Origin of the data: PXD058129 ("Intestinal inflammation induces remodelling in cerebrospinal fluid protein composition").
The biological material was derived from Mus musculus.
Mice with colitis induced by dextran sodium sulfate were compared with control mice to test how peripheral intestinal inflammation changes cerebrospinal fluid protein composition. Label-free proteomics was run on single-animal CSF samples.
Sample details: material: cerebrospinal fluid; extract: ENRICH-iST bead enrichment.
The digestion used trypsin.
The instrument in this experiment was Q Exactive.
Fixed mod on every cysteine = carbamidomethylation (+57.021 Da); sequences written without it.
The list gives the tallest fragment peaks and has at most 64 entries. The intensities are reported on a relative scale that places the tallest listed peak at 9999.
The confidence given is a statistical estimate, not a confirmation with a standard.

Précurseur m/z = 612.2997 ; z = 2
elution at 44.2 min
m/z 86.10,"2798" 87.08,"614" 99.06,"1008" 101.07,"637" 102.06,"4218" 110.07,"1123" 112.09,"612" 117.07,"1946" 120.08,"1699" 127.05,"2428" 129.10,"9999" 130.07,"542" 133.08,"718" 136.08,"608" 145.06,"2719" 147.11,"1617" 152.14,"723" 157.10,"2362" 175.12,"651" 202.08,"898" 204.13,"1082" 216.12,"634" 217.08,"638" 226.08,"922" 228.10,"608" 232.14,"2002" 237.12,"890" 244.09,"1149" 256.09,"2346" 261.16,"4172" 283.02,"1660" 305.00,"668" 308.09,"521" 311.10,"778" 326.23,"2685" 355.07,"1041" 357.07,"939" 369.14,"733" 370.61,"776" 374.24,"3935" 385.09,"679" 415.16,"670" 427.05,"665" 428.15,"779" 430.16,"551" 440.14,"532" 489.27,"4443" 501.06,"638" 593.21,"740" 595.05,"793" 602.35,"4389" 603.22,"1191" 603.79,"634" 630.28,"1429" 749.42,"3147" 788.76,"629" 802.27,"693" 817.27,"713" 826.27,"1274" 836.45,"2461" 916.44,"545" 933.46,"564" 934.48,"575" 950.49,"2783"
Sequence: GSENSFIDLGGK
Confidence: 99%
Intensity explained: 62%
Bond coverage: 10 of 11
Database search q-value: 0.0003
Species: Mus musculus
Observed mass: 1222.585 Da
Stretches of unproven order: G1-S2
Assigned peaks:
| m/z | ion |
|---|---|
| 86.10 | immonium L/I |
| 102.06 | immonium E |
| 117.07 | a2+ |
| 120.08 | immonium F |
| 127.05 | b2-H2O+ |
| 129.10 | y1-H2O+ |
| 145.06 | b2+ |
| 147.11 | y1+ |
| 202.08 | NS internal |
| 204.13 | y2+ |
| 217.08 | SE internal |
| 226.08 | EN-H2O internal |
| 244.09 | EN internal |
| 256.09 | b3-H2O+ |
| 261.16 | y3+ |
| 374.24 | y4+ |
| 489.27 | y5+ |
| 602.35 | y6+ |
| 749.42 | y7+ |
| 836.45 | y8+ |
| 933.46 | y9-NH3+ |
| 950.49 | y9+ |